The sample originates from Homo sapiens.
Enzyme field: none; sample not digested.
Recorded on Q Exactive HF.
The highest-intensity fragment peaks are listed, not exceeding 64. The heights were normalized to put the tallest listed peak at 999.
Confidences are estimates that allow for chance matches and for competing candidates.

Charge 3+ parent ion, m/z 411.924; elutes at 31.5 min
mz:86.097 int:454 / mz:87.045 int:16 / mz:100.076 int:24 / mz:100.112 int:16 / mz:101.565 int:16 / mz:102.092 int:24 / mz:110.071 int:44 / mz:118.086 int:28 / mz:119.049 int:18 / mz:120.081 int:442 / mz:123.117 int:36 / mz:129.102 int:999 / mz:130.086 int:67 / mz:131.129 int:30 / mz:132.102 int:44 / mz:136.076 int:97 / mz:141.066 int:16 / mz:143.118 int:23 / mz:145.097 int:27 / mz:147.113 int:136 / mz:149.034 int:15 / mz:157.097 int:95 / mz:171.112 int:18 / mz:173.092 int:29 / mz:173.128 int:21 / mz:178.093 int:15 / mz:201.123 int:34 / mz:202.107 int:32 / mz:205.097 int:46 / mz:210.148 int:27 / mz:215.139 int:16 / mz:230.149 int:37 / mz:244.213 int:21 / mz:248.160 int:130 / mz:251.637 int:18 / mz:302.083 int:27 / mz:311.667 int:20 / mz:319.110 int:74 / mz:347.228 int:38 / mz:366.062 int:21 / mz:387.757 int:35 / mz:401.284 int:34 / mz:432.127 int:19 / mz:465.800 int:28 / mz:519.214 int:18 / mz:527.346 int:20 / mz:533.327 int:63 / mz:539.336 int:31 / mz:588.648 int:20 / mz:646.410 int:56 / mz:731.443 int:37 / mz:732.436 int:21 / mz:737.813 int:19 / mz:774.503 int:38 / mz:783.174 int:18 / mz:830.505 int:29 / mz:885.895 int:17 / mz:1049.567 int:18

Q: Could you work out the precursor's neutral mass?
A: A neutral mass of 1232.750 Da follows from (m/z − 1.00728) × 3.

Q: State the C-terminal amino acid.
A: Lysine [K].

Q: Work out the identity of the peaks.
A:
ion	m/z
y1 +K	147.11
y2 +T	248.16
y3 +V	347.23
y5 +SV	533.33
y6 +I	646.41
y7 +K	774.50
y7++	387.76
y9++ +GV	465.80
y10++ +F	539.34
b2 +GV	157.10
y1-NH3	130.09
y2-H2O	230.15
y4-NH3++	215.14
a2	129.10
int IS-CO	173.13
int IS	201.12
int FG	205.10
immonium L/I	86.10
immonium F	120.08

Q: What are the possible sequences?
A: GVFGVKISVVTK
Confidence: 99%

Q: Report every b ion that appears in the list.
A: b2.